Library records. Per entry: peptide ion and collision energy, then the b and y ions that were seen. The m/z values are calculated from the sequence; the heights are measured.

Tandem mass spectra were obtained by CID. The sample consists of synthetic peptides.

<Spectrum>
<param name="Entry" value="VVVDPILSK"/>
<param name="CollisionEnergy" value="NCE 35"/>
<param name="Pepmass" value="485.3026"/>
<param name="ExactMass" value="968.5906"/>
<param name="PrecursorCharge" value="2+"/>
<ms2>
  <Peak m_z="147.113" abundance="1" label="y1"/>
  <Peak m_z="199.144" abundance="30" label="b2"/>
  <Peak m_z="230.660" abundance="1" label="y4^2"/>
  <Peak m_z="234.145" abundance="1" label="y2"/>
  <Peak m_z="298.213" abundance="5" label="b3"/>
  <Peak m_z="347.229" abundance="1" label="y3"/>
  <Peak m_z="386.234" abundance="3" label="y7^2"/>
  <Peak m_z="413.239" abundance="4" label="b4"/>
  <Peak m_z="435.768" abundance="2" label="y8^2"/>
  <Peak m_z="460.313" abundance="1" label="y4"/>
  <Peak m_z="510.292" abundance="1" label="b5"/>
  <Peak m_z="557.366" abundance="7" label="y5"/>
  <Peak m_z="623.376" abundance="1" label="b6"/>
  <Peak m_z="672.393" abundance="15" label="y6"/>
  <Peak m_z="736.460" abundance="1" label="b7"/>
  <Peak m_z="771.461" abundance="100" label="y7"/>
  <Peak m_z="823.492" abundance="1" label="b8"/>
  <Peak m_z="870.529" abundance="2" label="y8"/>
</ms2>
</Spectrum>

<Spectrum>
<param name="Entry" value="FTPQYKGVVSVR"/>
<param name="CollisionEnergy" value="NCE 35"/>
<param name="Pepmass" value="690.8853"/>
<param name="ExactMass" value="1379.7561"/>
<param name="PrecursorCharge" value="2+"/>
<ms2>
  <Peak m_z="249.123" abundance="1" label="b2"/>
  <Peak m_z="274.187" abundance="1" label="y2"/>
  <Peak m_z="361.219" abundance="2" label="y3"/>
  <Peak m_z="383.200" abundance="1" label="b6^2"/>
  <Peak m_z="454.272" abundance="1" label="y8^2"/>
  <Peak m_z="460.288" abundance="2" label="y4"/>
  <Peak m_z="461.245" abundance="1" label="b8^2"/>
  <Peak m_z="474.235" abundance="1" label="b4"/>
  <Peak m_z="518.301" abundance="1" label="y9^2"/>
  <Peak m_z="554.295" abundance="1" label="b10^2"/>
  <Peak m_z="559.356" abundance="2" label="y5"/>
  <Peak m_z="566.827" abundance="100" label="y10^2"/>
  <Peak m_z="603.830" abundance="1" label="b11^2"/>
  <Peak m_z="616.378" abundance="9" label="y6"/>
  <Peak m_z="617.351" abundance="8" label="y11^2"/>
  <Peak m_z="637.298" abundance="2" label="b5"/>
  <Peak m_z="744.473" abundance="5" label="y7"/>
  <Peak m_z="765.393" abundance="1" label="b6"/>
  <Peak m_z="822.414" abundance="1" label="b7"/>
  <Peak m_z="907.536" abundance="7" label="y8"/>
  <Peak m_z="921.483" abundance="1" label="b8"/>
  <Peak m_z="1020.551" abundance="3" label="b9"/>
  <Peak m_z="1035.595" abundance="1" label="y9"/>
  <Peak m_z="1107.583" abundance="1" label="b10"/>
  <Peak m_z="1132.647" abundance="10" label="y10"/>
  <Peak m_z="1206.652" abundance="1" label="b11"/>
  <Peak m_z="1233.695" abundance="3" label="y11"/>
</ms2>
</Spectrum>

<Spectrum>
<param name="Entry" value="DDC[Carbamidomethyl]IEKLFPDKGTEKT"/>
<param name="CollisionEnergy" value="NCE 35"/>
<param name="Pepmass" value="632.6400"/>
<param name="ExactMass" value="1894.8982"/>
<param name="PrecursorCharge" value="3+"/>
<ms2>
  <Peak m_z="189.105" abundance="1" label="y3^2"/>
  <Peak m_z="231.061" abundance="6" label="b2"/>
  <Peak m_z="248.160" abundance="8" label="y2"/>
  <Peak m_z="268.140" abundance="1" label="y5^2"/>
  <Peak m_z="332.187" abundance="9" label="y6^2"/>
  <Peak m_z="377.203" abundance="2" label="y3"/>
  <Peak m_z="381.160" abundance="2" label="b6^2"/>
  <Peak m_z="391.092" abundance="18" label="b3"/>
  <Peak m_z="437.702" abundance="3" label="b7^2"/>
  <Peak m_z="438.227" abundance="49" label="y8^2"/>
  <Peak m_z="478.251" abundance="2" label="y4"/>
  <Peak m_z="504.176" abundance="7" label="b4"/>
  <Peak m_z="511.761" abundance="20" label="y9^2"/>
  <Peak m_z="535.272" abundance="16" label="y5"/>
  <Peak m_z="568.303" abundance="5" label="y10^2"/>
  <Peak m_z="617.276" abundance="4" label="b10^2"/>
  <Peak m_z="633.218" abundance="1" label="b5"/>
  <Peak m_z="663.367" abundance="10" label="y6"/>
  <Peak m_z="681.324" abundance="1" label="b11^2"/>
  <Peak m_z="696.872" abundance="16" label="y12^2"/>
  <Peak m_z="709.835" abundance="4" label="b12^2"/>
  <Peak m_z="753.414" abundance="37" label="y13^2"/>
  <Peak m_z="760.359" abundance="2" label="b13^2"/>
  <Peak m_z="761.313" abundance="16" label="b6"/>
  <Peak m_z="778.394" abundance="8" label="y7"/>
  <Peak m_z="824.880" abundance="21" label="b14^2"/>
  <Peak m_z="833.429" abundance="34" label="y14^2"/>
  <Peak m_z="874.398" abundance="58" label="b7"/>
  <Peak m_z="875.447" abundance="97" label="y8"/>
  <Peak m_z="888.927" abundance="100" label="b15^2"/>
  <Peak m_z="890.943" abundance="4" label="y15^2"/>
  <Peak m_z="1021.466" abundance="40" label="b8"/>
  <Peak m_z="1022.515" abundance="30" label="y9"/>
  <Peak m_z="1118.519" abundance="1" label="b9"/>
  <Peak m_z="1135.599" abundance="2" label="y10"/>
  <Peak m_z="1233.546" abundance="7" label="b10"/>
  <Peak m_z="1263.694" abundance="1" label="y11"/>
  <Peak m_z="1361.641" abundance="1" label="b11"/>
  <Peak m_z="1392.737" abundance="1" label="y12"/>
  <Peak m_z="1418.662" abundance="1" label="b12"/>
  <Peak m_z="1519.710" abundance="1" label="b13"/>
  <Peak m_z="1648.752" abundance="1" label="b14"/>
</ms2>
</Spectrum>

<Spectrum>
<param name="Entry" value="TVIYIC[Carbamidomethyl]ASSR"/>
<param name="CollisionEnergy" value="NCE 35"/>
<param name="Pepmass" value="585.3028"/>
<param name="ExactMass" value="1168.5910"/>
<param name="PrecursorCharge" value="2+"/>
<ms2>
  <Peak m_z="175.119" abundance="3" label="y1"/>
  <Peak m_z="201.123" abundance="24" label="b2"/>
  <Peak m_z="262.151" abundance="18" label="y2"/>
  <Peak m_z="314.207" abundance="20" label="b3"/>
  <Peak m_z="347.171" abundance="2" label="y6^2"/>
  <Peak m_z="349.183" abundance="17" label="y3"/>
  <Peak m_z="420.220" abundance="12" label="y4"/>
  <Peak m_z="428.703" abundance="3" label="y7^2"/>
  <Peak m_z="477.271" abundance="69" label="b4"/>
  <Peak m_z="485.245" abundance="71" label="y8^2"/>
  <Peak m_z="534.779" abundance="4" label="y9^2"/>
  <Peak m_z="580.251" abundance="33" label="y5"/>
  <Peak m_z="590.355" abundance="1" label="b5"/>
  <Peak m_z="693.335" abundance="40" label="y6"/>
  <Peak m_z="750.385" abundance="10" label="b6"/>
  <Peak m_z="821.423" abundance="17" label="b7"/>
  <Peak m_z="856.398" abundance="72" label="y7"/>
  <Peak m_z="908.455" abundance="15" label="b8"/>
  <Peak m_z="969.482" abundance="100" label="y8"/>
  <Peak m_z="995.487" abundance="5" label="b9"/>
</ms2>
</Spectrum>

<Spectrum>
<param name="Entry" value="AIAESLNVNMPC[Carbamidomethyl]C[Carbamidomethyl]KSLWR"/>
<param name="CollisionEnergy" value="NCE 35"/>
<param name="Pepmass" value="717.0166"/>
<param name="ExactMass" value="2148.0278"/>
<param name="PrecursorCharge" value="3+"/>
<ms2>
  <Peak m_z="256.166" abundance="2" label="b3"/>
  <Peak m_z="281.161" abundance="1" label="y4^2"/>
  <Peak m_z="345.208" abundance="1" label="y5^2"/>
  <Peak m_z="361.198" abundance="2" label="y2"/>
  <Peak m_z="385.208" abundance="3" label="b4"/>
  <Peak m_z="425.224" abundance="1" label="y6^2"/>
  <Peak m_z="472.240" abundance="2" label="b5"/>
  <Peak m_z="474.282" abundance="2" label="y3"/>
  <Peak m_z="505.239" abundance="1" label="y7^2"/>
  <Peak m_z="553.765" abundance="13" label="y8^2"/>
  <Peak m_z="561.314" abundance="2" label="y4"/>
  <Peak m_z="585.324" abundance="4" label="b6"/>
  <Peak m_z="619.286" abundance="4" label="y9^2"/>
  <Peak m_z="676.307" abundance="15" label="y10^2"/>
  <Peak m_z="689.409" abundance="5" label="y5"/>
  <Peak m_z="699.367" abundance="24" label="b7"/>
  <Peak m_z="725.841" abundance="3" label="y11^2"/>
  <Peak m_z="782.863" abundance="14" label="y12^2"/>
  <Peak m_z="798.436" abundance="3" label="b8"/>
  <Peak m_z="838.384" abundance="1" label="b15^2"/>
  <Peak m_z="839.405" abundance="13" label="y13^2"/>
  <Peak m_z="849.440" abundance="1" label="y6"/>
  <Peak m_z="882.921" abundance="27" label="y14^2"/>
  <Peak m_z="894.926" abundance="2" label="b16^2"/>
  <Peak m_z="912.479" abundance="3" label="b9"/>
  <Peak m_z="947.442" abundance="25" label="y15^2"/>
  <Peak m_z="982.961" abundance="100" label="y16^2"/>
  <Peak m_z="1009.471" abundance="1" label="y7"/>
  <Peak m_z="1043.519" abundance="4" label="b10"/>
  <Peak m_z="1106.523" abundance="1" label="y8"/>
  <Peak m_z="1140.572" abundance="1" label="b11"/>
  <Peak m_z="1351.607" abundance="1" label="y10"/>
  <Peak m_z="1460.633" abundance="1" label="b13"/>
</ms2>
</Spectrum>